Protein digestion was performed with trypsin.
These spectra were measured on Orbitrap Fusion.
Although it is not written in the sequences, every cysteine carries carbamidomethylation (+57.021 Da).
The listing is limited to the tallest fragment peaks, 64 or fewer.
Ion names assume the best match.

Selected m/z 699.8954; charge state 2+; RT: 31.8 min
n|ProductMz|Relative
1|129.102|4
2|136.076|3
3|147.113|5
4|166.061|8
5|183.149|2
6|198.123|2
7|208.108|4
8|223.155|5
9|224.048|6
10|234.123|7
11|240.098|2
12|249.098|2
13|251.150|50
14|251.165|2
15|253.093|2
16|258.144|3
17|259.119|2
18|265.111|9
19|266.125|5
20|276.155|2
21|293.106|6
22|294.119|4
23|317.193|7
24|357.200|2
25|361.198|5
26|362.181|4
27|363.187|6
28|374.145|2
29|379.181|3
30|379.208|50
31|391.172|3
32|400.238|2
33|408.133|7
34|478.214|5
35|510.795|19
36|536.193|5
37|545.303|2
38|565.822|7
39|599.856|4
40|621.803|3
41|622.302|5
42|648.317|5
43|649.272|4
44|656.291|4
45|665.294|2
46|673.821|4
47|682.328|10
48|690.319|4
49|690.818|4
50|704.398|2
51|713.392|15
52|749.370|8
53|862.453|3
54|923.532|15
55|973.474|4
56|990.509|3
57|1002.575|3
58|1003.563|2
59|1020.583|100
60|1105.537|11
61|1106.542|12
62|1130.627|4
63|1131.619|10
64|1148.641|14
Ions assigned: y10 = 1020.583 | b3 = 379.208 | b2 = 251.150 | y10++ = 510.795 | y9 = 923.532 | y7 = 713.392 | y11 = 1148.641 | y11-NH3 = 1131.619 | y3 = 317.193 | y11-H2O++ = 565.822 | b3-H2O = 361.198 | int HQ = 266.125 | a2 = 223.155 | b3-NH3 = 362.181 | y11-H2O = 1130.627 | y10-H2O = 1002.575 | y7++ = 357.200 | y10-NH3 = 1003.563 | y5 = 545.303
Suggested sequence: IHQPPLPALDAAR, probability 99%
PTMs: none
Chemical formula: C63H103N19O17
Theoretical neutral mass: 1397.7779 Da
Bond coverage: 6 of 12
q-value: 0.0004